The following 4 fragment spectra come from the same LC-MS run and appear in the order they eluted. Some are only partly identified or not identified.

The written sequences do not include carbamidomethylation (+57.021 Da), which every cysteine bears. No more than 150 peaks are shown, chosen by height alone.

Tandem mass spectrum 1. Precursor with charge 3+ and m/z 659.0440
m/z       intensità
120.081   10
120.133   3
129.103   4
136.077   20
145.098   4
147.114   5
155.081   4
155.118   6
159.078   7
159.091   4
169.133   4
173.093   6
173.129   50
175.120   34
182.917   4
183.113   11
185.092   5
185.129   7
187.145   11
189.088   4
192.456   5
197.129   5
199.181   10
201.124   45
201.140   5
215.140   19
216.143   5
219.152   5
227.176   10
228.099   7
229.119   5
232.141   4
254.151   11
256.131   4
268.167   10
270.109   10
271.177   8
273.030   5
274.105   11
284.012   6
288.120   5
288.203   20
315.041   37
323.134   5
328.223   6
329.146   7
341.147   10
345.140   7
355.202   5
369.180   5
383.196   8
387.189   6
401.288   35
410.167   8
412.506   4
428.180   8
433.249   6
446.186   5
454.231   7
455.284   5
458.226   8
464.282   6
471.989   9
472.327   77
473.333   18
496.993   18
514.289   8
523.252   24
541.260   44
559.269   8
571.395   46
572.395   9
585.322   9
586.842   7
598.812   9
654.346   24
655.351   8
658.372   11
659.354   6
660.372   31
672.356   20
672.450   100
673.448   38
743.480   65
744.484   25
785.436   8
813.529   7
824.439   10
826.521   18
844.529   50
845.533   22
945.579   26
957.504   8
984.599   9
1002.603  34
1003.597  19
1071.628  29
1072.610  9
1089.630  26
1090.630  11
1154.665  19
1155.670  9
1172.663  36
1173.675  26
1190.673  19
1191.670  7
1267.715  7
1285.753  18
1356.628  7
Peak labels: 175.120 (y1 +R) | 288.203 (y2 +L) | 401.288 (y3 +L) | 472.327 (y4 +A) | 571.395 (y5 +V) | 672.450 (y6 +T) | 743.480 (y7 +A) | 844.529 (y8 +T) | 945.579 (y9 +T) | 1002.603 (y10 +G) | 1089.630 (y11 +S) | 1190.673 (y12 +T) | 201.124 (b2 +LS) | 387.189 (b4 +AD) | 458.226 (b5 +A) | 559.269 (b6 +T) | 672.356 (b7 +L) | 785.436 (b8 +L) | 271.177 (y2-NH3) | 826.521 (y8-H2O) | 464.282 (y9-H2O++) | 984.599 (y10-H2O) | 1071.628 (y11-H2O) | 1072.610 (y11-NH3) | 1172.663 (y12-H2O) | 586.842 (y12-H2O++) | 1285.753 (y13-H2O) | 183.113 (b2-H2O) | 254.151 (b3-H2O) | 369.180 (b4-H2O) | 541.260 (b6-H2O) | 654.346 (b7-H2O) | 173.129 (a2) | 145.098 (internal-AT-CO) | 155.081 (internal-AT-H2O) | 159.078 (internal-SA) | 173.093 (internal-AT) | 185.129 (internal-AL) | 187.145 (internal-TL-CO) | 189.088 (internal-TS) | 197.129 (internal-TL-H2O) | 199.181 (internal-LL-CO) | 215.140 (internal-TL) | 227.176 (internal-LL) | 270.109 (internal-DAT-H2O) | 274.105 (internal-SAD) | 288.120 (internal-DAT) | 328.223 (internal-TLL) | 345.140 (internal-SADA) | 216.143 (internal-TL isotope) | 473.333 (y4 isotope) | 572.395 (y5 isotope) | 655.351 (b7-H2O isotope) | 673.448 (y6 isotope) | 744.484 (y7 isotope) | 845.533 (y8 isotope) | 1090.630 (y11 isotope) | 1173.675 (y12-H2O isotope) | 1191.670 (y12 isotope)
Assignment: LSADATLLTSGTTATVALLR
Assignment confidence: very high, 99%
Modified residues: none
Order taken from the database: L1-S2, A3-D4

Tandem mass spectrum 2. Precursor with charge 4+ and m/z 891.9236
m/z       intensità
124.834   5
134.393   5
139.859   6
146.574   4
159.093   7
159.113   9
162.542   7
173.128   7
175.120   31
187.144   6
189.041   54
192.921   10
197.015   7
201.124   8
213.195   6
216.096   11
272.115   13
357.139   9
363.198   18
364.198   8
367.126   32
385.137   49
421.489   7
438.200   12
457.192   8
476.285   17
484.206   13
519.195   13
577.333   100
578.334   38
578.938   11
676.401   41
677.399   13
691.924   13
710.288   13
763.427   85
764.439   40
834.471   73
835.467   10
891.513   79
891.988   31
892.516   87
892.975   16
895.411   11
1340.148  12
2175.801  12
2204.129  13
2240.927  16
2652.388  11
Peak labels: 175.120 (y1 +R) | 363.198 (y3 +TS) | 476.285 (y4 +I) | 577.333 (y5 +T) | 676.401 (y6 +V) | 763.427 (y7 +S) | 834.471 (y8 +A) | 438.200 (b7-NH3++) | 173.128 (internal-TV-CO) | 201.124 (internal-TV) | 159.093 (immonium W) | 578.334 (y5 isotope) | 677.399 (y6 isotope) | 835.467 (y8 isotope)
Assignment: EWYVKEGDTVSQFDSICEVQSDKASVTITSR
Assignment confidence: low, 60%
Also possible: another sequence or form - low, 40%

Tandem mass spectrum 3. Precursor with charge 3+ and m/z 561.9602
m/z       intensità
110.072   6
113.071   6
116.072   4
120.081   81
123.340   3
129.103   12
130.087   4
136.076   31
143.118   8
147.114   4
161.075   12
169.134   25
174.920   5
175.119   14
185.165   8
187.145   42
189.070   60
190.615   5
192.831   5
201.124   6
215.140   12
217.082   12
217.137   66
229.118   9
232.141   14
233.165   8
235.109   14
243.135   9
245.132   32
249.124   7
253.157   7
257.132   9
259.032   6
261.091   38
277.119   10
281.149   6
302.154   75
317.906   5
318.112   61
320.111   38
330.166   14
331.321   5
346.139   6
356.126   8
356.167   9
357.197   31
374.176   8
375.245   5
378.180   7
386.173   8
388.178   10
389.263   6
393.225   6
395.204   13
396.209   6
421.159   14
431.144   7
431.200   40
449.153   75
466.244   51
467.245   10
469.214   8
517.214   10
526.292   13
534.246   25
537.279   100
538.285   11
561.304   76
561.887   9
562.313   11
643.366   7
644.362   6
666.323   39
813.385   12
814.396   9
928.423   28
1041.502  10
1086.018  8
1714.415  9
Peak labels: 175.119 (y1 +R) | 232.141 (y2 +G) | 395.204 (y3 +Y) | 466.244 (y4 +A) | 537.279 (y5 +A) | 666.323 (y6 +E) | 813.385 (y7 +F) | 928.423 (y8 +D) | 1041.502 (y9 +L) | 215.140 (b2 +TL) | 643.366 (b6) | 378.180 (y3-NH3) | 526.292 (b5-H2O) | 187.145 (a2) | 330.166 (internal-LSE) | 120.081 (immonium F) | 136.076 (immonium Y) | 396.209 (y3 isotope) | 467.245 (y4 isotope) | 538.285 (y5 isotope) | 814.396 (y7 isotope)
Assignment: TLSELVLDFEAAYGR
Assignment confidence: very high, 99%
Modified residues: none
Order taken from the database: T1-L2, S3-V6

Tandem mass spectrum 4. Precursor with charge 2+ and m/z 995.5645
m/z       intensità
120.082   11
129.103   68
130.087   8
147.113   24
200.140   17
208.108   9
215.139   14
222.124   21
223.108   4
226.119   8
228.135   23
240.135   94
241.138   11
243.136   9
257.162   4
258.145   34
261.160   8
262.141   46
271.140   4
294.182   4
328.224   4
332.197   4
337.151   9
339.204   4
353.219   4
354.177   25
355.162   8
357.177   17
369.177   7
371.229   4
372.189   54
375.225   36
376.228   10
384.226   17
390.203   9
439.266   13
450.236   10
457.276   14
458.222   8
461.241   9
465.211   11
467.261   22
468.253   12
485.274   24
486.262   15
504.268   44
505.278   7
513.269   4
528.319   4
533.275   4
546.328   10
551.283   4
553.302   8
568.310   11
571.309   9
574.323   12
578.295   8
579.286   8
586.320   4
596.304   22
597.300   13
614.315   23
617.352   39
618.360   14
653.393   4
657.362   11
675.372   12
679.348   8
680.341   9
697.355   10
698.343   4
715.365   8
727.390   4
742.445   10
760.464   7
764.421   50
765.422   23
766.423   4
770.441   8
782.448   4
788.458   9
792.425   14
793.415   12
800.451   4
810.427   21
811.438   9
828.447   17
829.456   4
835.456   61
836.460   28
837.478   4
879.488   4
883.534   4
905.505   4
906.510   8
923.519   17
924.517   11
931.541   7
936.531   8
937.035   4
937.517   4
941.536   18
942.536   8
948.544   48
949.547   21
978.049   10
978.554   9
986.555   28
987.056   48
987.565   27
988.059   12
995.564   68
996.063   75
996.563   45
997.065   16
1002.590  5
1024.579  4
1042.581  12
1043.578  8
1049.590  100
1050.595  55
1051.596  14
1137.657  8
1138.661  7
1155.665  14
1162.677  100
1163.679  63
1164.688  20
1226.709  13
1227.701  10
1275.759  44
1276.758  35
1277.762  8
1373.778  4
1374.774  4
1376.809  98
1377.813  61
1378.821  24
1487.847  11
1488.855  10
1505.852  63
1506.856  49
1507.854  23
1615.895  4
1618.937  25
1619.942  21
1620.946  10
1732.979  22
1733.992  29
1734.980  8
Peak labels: 147.113 (y1 +K) | 262.141 (y2 +D) | 375.225 (y3 +I) | 504.268 (y4 +E) | 617.352 (y5 +L) | 764.421 (y6 +F) | 835.456 (y7 +A) | 948.544 (y8 +L) | 1049.590 (y9 +T) | 1162.677 (y10 +L) | 1275.759 (y11 +L) | 1376.809 (y12 +T) | 1505.852 (y13 +E) | 1618.937 (y14 +L) | 1732.979 (y15 +N) | 258.145 (b2 +EK) | 372.189 (b3 +N) | 485.274 (b4 +L) | 614.315 (b5 +E) | 715.365 (b6 +T) | 828.447 (b7 +L) | 941.536 (b8 +L) | 1042.581 (b9 +T) | 1155.665 (b10 +L) | 1226.709 (b11 +A) | 1373.778 (b12 +F) | 1615.895 (b14 +LE) | 129.103 (y1-H2O) | 130.087 (y1-NH3) | 486.262 (y4-H2O) | 1487.847 (y13-H2O) | 240.135 (b2-H2O) | 354.177 (b3-H2O) | 355.162 (b3-NH3) | 467.261 (b4-H2O) | 596.304 (b5-H2O) | 697.355 (b6-H2O) | 698.343 (b6-NH3) | 923.519 (b8-H2O) | 1024.579 (b9-H2O) | 1137.657 (b10-H2O) | 457.276 (a4) | 586.320 (a5) | 800.451 (a7) | 986.555 (prec-H2O++) | 987.056 (prec-NH3++) | 995.564 (prec++) | 200.140 (internal-NL-CO) | 215.139 (internal-TL) | 228.135 (internal-NL) | 243.136 (internal-LE) | 261.160 (internal-FL) | 328.224 (internal-TLL) | 332.197 (internal-LAF) | 357.177 (internal-NLE) | 390.203 (internal-FLE) | 461.241 (internal-AFLE) | 120.082 (immonium F) | 241.138 (b2-H2O isotope) | 376.228 (y3 isotope) | 618.360 (y5 isotope) | 765.422 (y6 isotope) | 766.423 (y6 2nd isotope) | 829.456 (b7 isotope) | 836.460 (y7 isotope) | 924.517 (b8-H2O isotope) | 942.536 (b8 isotope) | 949.547 (y8 isotope) | 987.565 (prec-NH3++ isotope) | 988.059 (prec-NH3++ 2nd isotope) | 996.063 (prec++ isotope) | 996.563 (prec++ 2nd isotope) | 997.065 (prec++ 3rd isotope) | 1043.578 (b9 isotope) | 1050.595 (y9 isotope) | 1051.596 (y9 2nd isotope) | 1138.661 (b10-H2O isotope) | 1163.679 (y10 isotope) | 1164.688 (y10 2nd isotope) | 1276.758 (y11 isotope) | 1277.762 (y11 2nd isotope) | 1374.774 (b12 isotope) | 1377.813 (y12 isotope) | 1378.821 (y12 2nd isotope) | 1488.855 (y13-H2O isotope) | 1506.856 (y13 isotope) | 1507.854 (y13 2nd isotope) | 1619.942 (y14 isotope) | 1620.946 (y14 2nd isotope) | 1733.992 (y15 isotope)
Assignment: EKNLETLLTLAFLEIDK
Assignment confidence: very high, 99%
Modified residues: none
Order taken from the database: E1-K2

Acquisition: The sample material stems from Homo sapiens. The digesting enzyme was trypsin. Peptide fragmentation: HCD.